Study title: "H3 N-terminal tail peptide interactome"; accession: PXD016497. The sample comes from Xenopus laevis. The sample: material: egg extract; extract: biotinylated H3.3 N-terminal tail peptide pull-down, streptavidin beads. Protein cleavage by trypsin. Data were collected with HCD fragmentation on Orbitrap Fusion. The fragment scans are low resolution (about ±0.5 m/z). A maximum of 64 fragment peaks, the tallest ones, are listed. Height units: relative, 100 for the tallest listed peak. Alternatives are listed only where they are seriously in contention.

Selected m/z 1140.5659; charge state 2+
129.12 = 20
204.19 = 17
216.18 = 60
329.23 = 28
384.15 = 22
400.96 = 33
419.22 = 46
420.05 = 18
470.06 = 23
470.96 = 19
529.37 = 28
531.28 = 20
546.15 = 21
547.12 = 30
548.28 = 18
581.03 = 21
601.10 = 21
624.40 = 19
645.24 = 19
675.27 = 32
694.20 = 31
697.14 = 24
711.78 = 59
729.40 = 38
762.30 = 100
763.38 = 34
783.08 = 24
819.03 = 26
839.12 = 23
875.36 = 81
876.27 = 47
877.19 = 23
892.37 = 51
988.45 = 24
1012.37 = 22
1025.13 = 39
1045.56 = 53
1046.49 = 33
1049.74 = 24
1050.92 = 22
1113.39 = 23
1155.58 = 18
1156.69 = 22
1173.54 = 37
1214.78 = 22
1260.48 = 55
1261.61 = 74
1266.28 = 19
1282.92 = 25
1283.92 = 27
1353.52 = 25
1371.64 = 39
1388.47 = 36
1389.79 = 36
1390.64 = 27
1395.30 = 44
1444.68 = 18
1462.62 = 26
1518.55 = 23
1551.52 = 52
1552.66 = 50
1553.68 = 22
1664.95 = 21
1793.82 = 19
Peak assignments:
- y4, 419.22
- y5, 547.12
- y6, 675.27
- y7, 762.30
- y8, 875.36
- y9, 988.45
- y10, 1045.56
- y11, 1173.54
- y12, 1260.48
- y13, 1388.47
- y14, 1551.52
- y15, 1664.95
- b2, 216.18
- b4, 400.96
- b7, 729.40
- b8, 892.37
- b14, 1518.55
- y1-18, 129.12
- y11-18, 1155.58
- b4-17, 384.15
- b5-18, 470.06
- y4 isotope, 420.05
- y7 isotope, 763.38
- y8 isotope, 876.27
- y10 isotope, 1046.49
- y14 isotope, 1552.66
Proposed peptide: SQGQSQLYQSQGLLSQQGQSK
Assignment confidence: very strong, 99%
Modified residues: none
Elemental formula: C94H154N30O36
Monoisotopic mass: 2279.1142 Da
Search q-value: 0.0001
Neutral mass: 2279.117 Da